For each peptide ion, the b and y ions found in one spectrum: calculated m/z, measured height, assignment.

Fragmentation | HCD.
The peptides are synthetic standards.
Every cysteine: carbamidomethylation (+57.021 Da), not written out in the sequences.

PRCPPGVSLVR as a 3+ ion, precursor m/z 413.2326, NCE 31
175.119  18% y1
207.600  7% b3²⁺
237.655  1% y4²⁺
254.161  11% b2
256.126  15% b4²⁺
274.187  20% y2
287.190  1% y5²⁺
304.652  4% b5²⁺
333.163  15% b6²⁺
364.227  3% y7²⁺
382.697  1% b7²⁺
387.271  16% y3
412.753  5% y8²⁺
414.192  28% b3
474.303  100% y4
511.245  3% b4
570.819  4% y10²⁺
573.372  18% y5
630.393  44% y6
665.319  74% b6
727.446  23% y7
764.387  6% b7
851.419  1% b8

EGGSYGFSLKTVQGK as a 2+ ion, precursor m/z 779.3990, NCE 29
147.113  35% y1
204.134  57% y2
332.193  53% y3
532.309  15% y5
614.340  24% y11²⁺
657.856  18% y12²⁺
686.367  14% y13²⁺
714.878  45% y14²⁺
860.520  51% y8
1007.588  16% y9
1064.610  100% y10

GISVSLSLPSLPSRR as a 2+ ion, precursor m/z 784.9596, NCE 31
171.113  13% b2
175.119  76% y1
258.145  39% b3
357.213  9% b4
406.741  19% y7²⁺
463.283  13% y8²⁺
506.799  21% y9²⁺
515.305  27% y4
557.329  9% b6
563.341  19% y10²⁺
606.857  28% y11²⁺
644.361  10% b7
656.391  35% y12²⁺
699.907  38% y13²⁺
715.421  8% y6
812.474  100% y7
925.558  18% y8
1012.590  36% y9
1125.674  14% y10
1212.706  27% y11
1394.800  22% b14
1398.806  9% y13

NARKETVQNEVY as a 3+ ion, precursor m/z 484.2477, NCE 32
182.081  100% y1
186.087  3% b2
281.150  3% y2
342.188  6% b3
400.225  4% b7²⁺
464.254  9% b8²⁺
521.275  17% b9²⁺
585.797  39% b10²⁺
599.326  7% b5
635.331  6% b11²⁺
700.374  8% b6
799.442  14% b7
927.501  13% b8

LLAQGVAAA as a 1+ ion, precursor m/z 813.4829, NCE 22
227.175  4% b2
232.129  1% y3
298.213  2% b3
331.198  1% y4
388.219  4% y5
426.271  18% b4
483.293  13% b5
516.278  24% y6
582.361  89% b6
587.315  26% y7
653.398  77% b7
700.399  1% y8
724.435  100% b8

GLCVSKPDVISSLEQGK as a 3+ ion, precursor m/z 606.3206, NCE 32
147.113  37% y1
171.113  32% b2
204.134  15% y2
331.143  29% b3
332.193  15% y3
430.212  9% b4
461.235  20% y4
574.320  27% y5
586.812  15% y11²⁺
645.339  8% b6
650.859  18% y12²⁺
661.352  42% y6
694.375  23% y13²⁺
743.385  9% b14²⁺
743.909  26% y14²⁺
748.384  100% y7
823.925  46% y15²⁺
857.419  14% b8
861.468  24% y8
956.487  37% b9
1172.616  39% y11

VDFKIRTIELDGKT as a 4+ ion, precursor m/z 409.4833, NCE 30
120.066  18% y1
210.608  7% y4²⁺
215.103  36% b2
248.160  15% y2
267.150  4% y5²⁺
305.182  55% y3
362.171  5% b3
368.213  4% b9³⁺
420.209  100% y4
487.295  20% b8²⁺
533.293  17% y5
551.816  54% b9²⁺
573.330  6% y10²⁺
608.358  3% b10²⁺
637.377  6% y11²⁺
662.336  2% y6
860.499  6% b7
973.583  2% b8
1102.625  5% b9

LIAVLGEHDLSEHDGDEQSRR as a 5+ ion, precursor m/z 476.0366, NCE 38
175.119  100% y1
227.175  32% b2
298.213  17% b3
338.180  75% y5²⁺
367.167  23% y9³⁺
424.204  97% y7²⁺
481.718  26% y8²⁺
550.247  42% y9²⁺
560.916  66% y14³⁺
622.937  26% y16³⁺
658.285  47% y11²⁺
660.632  31% y17³⁺
675.353  15% y5
714.827  57% y12²⁺
772.340  76% y13²⁺
840.870  17% y14²⁺
847.402  15% y7
933.902  15% y16²⁺

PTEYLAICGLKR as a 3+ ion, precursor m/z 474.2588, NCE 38
175.119  51% y1
199.108  19% b2
303.214  9% y2
317.179  17% y5²⁺
328.150  27% b3
373.721  4% y6²⁺
409.239  9% y7²⁺
416.298  6% y3
465.781  6% y8²⁺
473.319  47% y4
491.214  29% b4
547.313  4% y9²⁺
604.298  13% b5
633.350  100% y5
675.335  8% b6
746.434  43% y6
817.471  63% y7
930.555  24% y8
1093.619  12% y9